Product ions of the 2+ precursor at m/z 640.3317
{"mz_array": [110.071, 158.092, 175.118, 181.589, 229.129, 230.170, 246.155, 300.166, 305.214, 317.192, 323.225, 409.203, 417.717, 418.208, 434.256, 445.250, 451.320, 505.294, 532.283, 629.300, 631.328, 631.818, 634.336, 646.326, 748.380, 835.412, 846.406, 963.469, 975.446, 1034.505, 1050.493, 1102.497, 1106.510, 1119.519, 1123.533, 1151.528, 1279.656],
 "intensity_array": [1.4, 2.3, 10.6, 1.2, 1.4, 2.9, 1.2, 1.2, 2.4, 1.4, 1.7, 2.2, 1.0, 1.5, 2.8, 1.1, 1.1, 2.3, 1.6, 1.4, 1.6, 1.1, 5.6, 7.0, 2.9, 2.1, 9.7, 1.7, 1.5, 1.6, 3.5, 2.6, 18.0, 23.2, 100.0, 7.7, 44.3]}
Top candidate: (+304.21)-EAENSQAAR, probability 99%
PTMs: a TMTpro tag on the N-terminus
Theoretical neutral mass: 1278.6489 Da
Precursor error: -0.0 ppm
Share of listed intensity explained: 39%
Bonds covered: 8 of 8
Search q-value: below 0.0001
Protein: Protein FAM204A (Fam204a, Q8C6C7)
Residues: 204-212
Taxon: Mus musculus
Observed mass: 1278.649 Da
Residues the ladder does not order: none
Peak assignments: 158.092 [y1-NH3]; 175.118 [y1]; 229.129 [y2-NH3]; 246.155 [y2]; 300.166 [y3-NH3]; 305.214 [tag ion]; 317.192 [y3]; 434.256 [b1]; 445.250 [y4]; 505.294 [b2]; 532.283 [y5]; 629.300 [y6-NH3]; 631.328 [precursor-H2O^2]; 631.818 [precursor-NH3^2]; 634.336 [b3]; 646.326 [y6]; 748.380 [b4]; 835.412 [b5]; 846.406 [y8]; 963.469 [b6]; 1034.505 [b7]; 1279.656 [precursor]

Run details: Biological source: Mus musculus. Experimental condition: material: chondrocytes; extract: total protein (unenriched); fraction: 05. The enzyme used for digestion was trypsin. Instrument = Orbitrap Fusion Lumos.